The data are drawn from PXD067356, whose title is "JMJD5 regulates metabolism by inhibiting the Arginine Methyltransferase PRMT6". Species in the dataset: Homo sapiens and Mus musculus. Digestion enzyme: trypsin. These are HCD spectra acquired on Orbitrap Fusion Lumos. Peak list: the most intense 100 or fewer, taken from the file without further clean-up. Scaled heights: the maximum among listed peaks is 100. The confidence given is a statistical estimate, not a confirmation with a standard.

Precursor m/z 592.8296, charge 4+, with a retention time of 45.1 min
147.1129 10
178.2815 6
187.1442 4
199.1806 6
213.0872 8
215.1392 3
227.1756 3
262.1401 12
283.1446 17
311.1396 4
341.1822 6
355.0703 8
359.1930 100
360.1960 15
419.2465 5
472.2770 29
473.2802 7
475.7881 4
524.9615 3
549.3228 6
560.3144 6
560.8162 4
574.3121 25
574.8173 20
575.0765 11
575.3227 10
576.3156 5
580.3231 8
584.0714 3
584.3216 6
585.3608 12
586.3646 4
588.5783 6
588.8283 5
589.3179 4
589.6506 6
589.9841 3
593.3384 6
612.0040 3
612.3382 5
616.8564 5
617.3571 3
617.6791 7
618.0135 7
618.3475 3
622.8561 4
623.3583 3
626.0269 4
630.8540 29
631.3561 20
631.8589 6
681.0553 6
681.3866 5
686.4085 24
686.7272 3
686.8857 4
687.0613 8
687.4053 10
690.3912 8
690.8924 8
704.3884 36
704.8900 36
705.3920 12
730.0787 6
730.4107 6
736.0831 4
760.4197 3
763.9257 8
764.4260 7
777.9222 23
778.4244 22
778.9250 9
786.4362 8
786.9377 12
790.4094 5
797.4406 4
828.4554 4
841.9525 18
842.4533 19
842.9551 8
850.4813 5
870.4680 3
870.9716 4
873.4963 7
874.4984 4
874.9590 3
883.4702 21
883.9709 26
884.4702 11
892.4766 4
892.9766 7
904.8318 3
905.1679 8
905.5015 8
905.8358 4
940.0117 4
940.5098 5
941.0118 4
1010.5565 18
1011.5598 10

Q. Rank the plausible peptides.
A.
- YFLRPPVHHLFFQTLIPDK (99%)

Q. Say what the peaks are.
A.
- 147.1129: y1
- 187.1442: internal TL-CO
- 199.1806: internal LI-CO
- 213.0872: internal PD
- 215.1392: internal TL
- 227.1756: internal LI
- 262.1401: y2
- 283.1446: a2
- 311.1396: b2
- 341.1822: y3-H2O
- 359.1930: y3
- 360.1960: y3 M+1
- 472.2770: y4
- 473.2802: y4 M+1
- 574.3121: b9^2
- 574.8173: b9^2 M+1
- 575.3227: b9^2 M+2
- 580.3231: b4
- 585.3608: y5
- 586.3646: y5 M+1
- 588.5783: precursor-NH3^4
- 588.8283: precursor-NH3^4 M+1
- 630.8540: b10^2
- 631.3561: b10^2 M+1
- 631.8589: b10^2 M+2
- 681.3866: internal PPVHHL
- 686.4085: y6
- 686.7272: y17^3
- 687.0613: y17^3 M+1
- 704.3884: b11^2
- 704.8900: b11^2 M+1
- 705.3920: b11^2 M+2
- 777.9222: b12^2
- 778.4244: b12^2 M+1
- 778.9250: b12^2 M+2
- 797.4406: y7-NH3
- 841.9525: b13^2
- 842.4533: b13^2 M+1
- 842.9551: b13^2 M+2
- 873.4963: b7
- 874.4984: b7 M+1
- 883.4702: b14-H2O^2
- 883.9709: b14-NH3^2
- 884.4702: b14-NH3^2 M+1
- 892.4766: b14^2
- 892.9766: b14^2 M+1
- 940.0117: b15-H2O^2
- 940.5098: b15-H2O^2 M+1
- 941.0118: b15-H2O^2 M+2
- 1010.5565: b8
- 1011.5598: b8 M+1

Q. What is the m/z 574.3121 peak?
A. The annotation at m/z 574.3121 is b9^2, which stands for the first 9 residues (YFLRPPVHH), charge 2+.